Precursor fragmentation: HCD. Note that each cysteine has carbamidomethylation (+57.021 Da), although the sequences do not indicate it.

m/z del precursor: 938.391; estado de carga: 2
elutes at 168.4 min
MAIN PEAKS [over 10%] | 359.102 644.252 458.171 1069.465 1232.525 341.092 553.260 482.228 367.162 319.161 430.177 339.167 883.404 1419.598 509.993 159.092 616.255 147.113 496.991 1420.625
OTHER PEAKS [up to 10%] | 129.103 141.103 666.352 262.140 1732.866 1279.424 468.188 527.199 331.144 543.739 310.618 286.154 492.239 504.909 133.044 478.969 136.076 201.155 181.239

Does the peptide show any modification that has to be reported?
Yes, cyclisation to pyroglutamate on the N-terminus.

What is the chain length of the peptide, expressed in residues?
16 residues in total.

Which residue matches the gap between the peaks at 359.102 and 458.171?
The spacing of 99.069 matches valine (V), whose residue mass is 99.068.

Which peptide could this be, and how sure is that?
[-17.0265]-QSCVWYGECGIAYGDK
Reliability: 99%

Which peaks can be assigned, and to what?
359.102 = b3 | 644.252 = b5 | 458.171 = b4 | 1069.465 = y10 | 1232.525 = y11 | 341.092 = b3-H2O | 553.260 = y5 | 482.228 = y4 | 319.161 = y3 | 430.177 = a4 | 883.404 = y8 | 159.092 = imm. W | 616.255 = a5 | 147.113 = y1 | 129.103 = y1-H2O | 666.352 = y6 | 262.140 = y2 | 331.144 = internal CGI | 286.154 = internal VW | 133.044 = imm. C(cam) | 136.076 = imm. Y

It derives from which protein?
NPC intracellular cholesterol transporter 1 (NPC1, O15118), residues 23 to 38.

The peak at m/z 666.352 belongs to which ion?
mz=666.352; ion=y6; description=the last 6 residues (IAYGDK), charge 1+

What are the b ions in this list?
b3, b4 and b5.